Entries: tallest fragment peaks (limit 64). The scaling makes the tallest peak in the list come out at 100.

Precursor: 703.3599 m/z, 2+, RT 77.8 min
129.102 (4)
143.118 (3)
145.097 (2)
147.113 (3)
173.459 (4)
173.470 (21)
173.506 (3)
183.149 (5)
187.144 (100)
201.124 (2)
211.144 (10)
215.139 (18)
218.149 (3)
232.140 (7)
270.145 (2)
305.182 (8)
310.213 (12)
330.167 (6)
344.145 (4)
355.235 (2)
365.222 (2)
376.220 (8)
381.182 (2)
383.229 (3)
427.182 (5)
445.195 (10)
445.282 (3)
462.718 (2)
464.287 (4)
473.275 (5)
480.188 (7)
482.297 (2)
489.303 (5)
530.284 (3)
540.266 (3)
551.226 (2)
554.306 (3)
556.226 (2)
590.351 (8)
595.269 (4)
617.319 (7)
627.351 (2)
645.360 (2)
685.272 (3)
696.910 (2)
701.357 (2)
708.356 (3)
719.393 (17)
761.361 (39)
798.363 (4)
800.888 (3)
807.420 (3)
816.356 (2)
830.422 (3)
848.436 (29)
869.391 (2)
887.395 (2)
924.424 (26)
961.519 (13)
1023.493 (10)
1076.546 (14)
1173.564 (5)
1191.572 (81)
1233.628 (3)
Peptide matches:
#1 TAPLVYPLAPC[+47.9847]GR 0.90
Mods: trioxidation on C11
Elemental formula: C62H100N16O19S
Calculated mass: 1404.7071 Da
Precursor mass error: -1.3 ppm
Backbone bonds with an ion: 8 of 12
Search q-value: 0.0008
Protein match: IgG heavy chain (IGHG, L8B0T7)
Residues: 152-164
Protein's organism: Sus scrofa
Neutral mass: 1404.705 Da
Order not shown by the fragments: T1-A2, P7-L8, P10-C11, G12-R13
Marked peaks:
145.097	a2
232.140	y2
270.145	b3
310.213	int. PLV
355.235	a4
365.222	b4-H2O
381.182	y7++
383.229	b4
462.718	y8++
464.287	b5-H2O
473.275	int. PLVY
480.188	y4
482.297	b5
551.226	y5
617.319	y11++
627.351	b6-H2O
645.360	b6
761.361	y7
924.424	y8
1023.493	y9
1233.628	y11
Probably mixed in: TIDDLEETLASAK, 2+, precursor 703.36. Ions: y1 147.113, b2 215.139, y2 218.149, y3 305.182, b3 330.167, y4 376.220, b4 445.195, y5 489.303, y6 590.351, y7 719.393, b7 816.356, y8 848.436, y9 961.519, y10 1076.546, y11 1191.572

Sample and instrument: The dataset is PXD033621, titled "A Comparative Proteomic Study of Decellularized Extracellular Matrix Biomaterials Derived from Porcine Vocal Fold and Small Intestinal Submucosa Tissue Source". Origin (species): Sus scrofa. The study compares the proteomes of decellularized extracellular matrix (dECM) biomaterials from two porcine tissue sources. Native vocal fold tissue, vocal fold dECM, and a commercial small intestinal submucosa dECM were each analysed in six runs. Sample conditions: material: small intestinal submucosa; treatment: decellularized (commercial). Digestion protease: trypsin. What were the spectra measured on? Orbitrap Fusion.